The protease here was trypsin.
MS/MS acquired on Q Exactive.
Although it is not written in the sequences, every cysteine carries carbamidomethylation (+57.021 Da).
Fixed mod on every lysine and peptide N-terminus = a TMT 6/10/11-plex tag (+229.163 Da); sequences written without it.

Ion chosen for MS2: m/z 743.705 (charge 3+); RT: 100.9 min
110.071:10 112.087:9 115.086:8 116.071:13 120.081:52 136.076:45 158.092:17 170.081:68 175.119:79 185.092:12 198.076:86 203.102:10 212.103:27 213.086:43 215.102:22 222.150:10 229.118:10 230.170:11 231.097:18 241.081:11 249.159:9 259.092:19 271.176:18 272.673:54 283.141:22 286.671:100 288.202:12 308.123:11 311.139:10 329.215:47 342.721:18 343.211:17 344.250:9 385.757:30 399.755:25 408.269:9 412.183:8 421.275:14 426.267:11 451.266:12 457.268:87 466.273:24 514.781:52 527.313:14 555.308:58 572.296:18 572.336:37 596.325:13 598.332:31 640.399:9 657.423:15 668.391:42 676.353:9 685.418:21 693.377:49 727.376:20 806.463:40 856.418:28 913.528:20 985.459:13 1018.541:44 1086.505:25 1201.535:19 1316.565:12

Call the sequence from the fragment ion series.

The precursor at m/z 743.705 with charge 3+ has a neutral mass of 2228.093 Da.

y ladder, read from the C-terminal end, beginning with water plus a proton (19.018):
y1 175.119: +156.101 = R
y2 288.202: +113.083 = L/I
y3 451.266: +163.064 = Y
y4 598.332: +147.066 = F
y5 727.376: +129.044 = E
y6 856.418: +129.042 = E
y7 985.459: +129.041 = E
y8 1086.505: +101.046 = T
y9 1201.535: +115.030 = D
y10 1316.565: +115.030 = possibly D
The whole peptide (MH+) lies 912.54 above the last y ion, matching an open gap

b series, read from the N-terminus, beginning at a proton (1.007):
b? 572.336: +571.329 = perhaps R + W, after taking off the terminal +229.16 (order unknown)
b? 685.418: +113.082 = L/I
b? 913.528: +228.110 = perhaps D + L/I, or E + V, or M + P (order unknown)

These steps get as far as [571.329 Da]L[228.110 Da][115.030 Da]DTEEEFYLR, leaving the gaps open. Leu and Ile weigh the same, so both are written L.

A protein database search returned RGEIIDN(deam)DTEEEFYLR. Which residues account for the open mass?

The gap of 571.329 is (tmt)-RGE, calculated 571.328.
The gap of 228.110 is ID, calculated 228.111.
The gap of 115.030 is N(deam), calculated 115.027.
Calculated mass 2228.080 Da; observed 2228.093 Da.

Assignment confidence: almost certain
Identified fragments:
- imm(R-NH3), 112.087
- imm(F), 120.081
- imm(Y), 136.076
- y1-NH3, 158.092
- y1, 175.119
- int(TE-CO), 203.102
- int(TE-H2O), 213.086
- b2(2+), 222.150
- int(ID), 229.118
- intact tag, 230.170
- int(TE), 231.097
- int(EE-H2O), 241.081
- int(EE), 259.092
- y2-NH3, 271.176
- b3(2+), 286.671
- y2, 288.202
- int(FY), 311.139
- b4(2+), 343.211
- b5(2+), 399.755
- b2-NH3, 426.267
- y3, 451.266
- b6(2+), 457.268
- b7(2+), 514.781
- b3-NH3, 555.308
- b8(2+), 572.296
- b3, 572.336
- y4, 598.332
- a4, 657.423
- b4-NH3, 668.391
- b4, 685.418
- y5, 727.376
- y6, 856.418
- b6, 913.528
- y7, 985.459
- y8, 1086.505
- y9, 1201.535
- y10, 1316.565